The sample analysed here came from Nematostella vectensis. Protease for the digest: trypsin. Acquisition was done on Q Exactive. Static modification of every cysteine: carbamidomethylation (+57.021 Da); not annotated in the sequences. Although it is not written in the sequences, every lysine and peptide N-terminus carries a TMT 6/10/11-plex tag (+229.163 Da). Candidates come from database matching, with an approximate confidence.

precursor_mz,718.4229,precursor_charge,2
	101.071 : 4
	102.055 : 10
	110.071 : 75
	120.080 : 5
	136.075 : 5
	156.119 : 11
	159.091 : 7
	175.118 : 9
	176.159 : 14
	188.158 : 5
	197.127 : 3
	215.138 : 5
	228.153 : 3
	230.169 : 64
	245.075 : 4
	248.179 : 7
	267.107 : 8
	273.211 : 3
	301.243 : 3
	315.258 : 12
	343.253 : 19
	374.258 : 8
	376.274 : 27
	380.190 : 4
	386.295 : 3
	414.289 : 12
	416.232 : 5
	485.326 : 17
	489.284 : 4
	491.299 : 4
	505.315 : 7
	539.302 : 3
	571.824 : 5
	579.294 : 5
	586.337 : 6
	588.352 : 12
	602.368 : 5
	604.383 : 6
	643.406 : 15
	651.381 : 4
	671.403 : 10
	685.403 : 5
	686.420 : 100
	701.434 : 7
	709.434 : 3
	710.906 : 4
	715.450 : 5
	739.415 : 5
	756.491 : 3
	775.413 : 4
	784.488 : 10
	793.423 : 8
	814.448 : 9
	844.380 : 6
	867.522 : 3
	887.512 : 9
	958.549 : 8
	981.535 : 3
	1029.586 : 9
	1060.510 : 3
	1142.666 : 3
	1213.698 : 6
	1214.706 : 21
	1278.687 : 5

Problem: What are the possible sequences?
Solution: LAAWLM(ox)EK, probability 0.99

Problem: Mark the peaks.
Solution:
686.42 → p-CH4SO(2+)
230.17 → tag ion
376.27 → y1
343.25 → b1
485.33 → b3
643.41 → a4
414.29 → b2
588.35 → y3-CH4SO
315.26 → a1
102.06 → immonium E
784.49 → b5
671.40 → b4
1029.59 → y7-CH4SO
887.51 → y5-CH4SO
958.55 → y6-CH4SO
159.09 → immonium W
505.32 → y2
701.43 → y4-CH4SO
867.52 → b6-CH4SO
386.30 → a2
756.49 → a5

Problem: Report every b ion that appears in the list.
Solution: b1, b2, b3, b4 and b5.

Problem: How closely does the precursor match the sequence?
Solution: Taking 718.4228 as the calculated m/z, the error equals +0.1 ppm.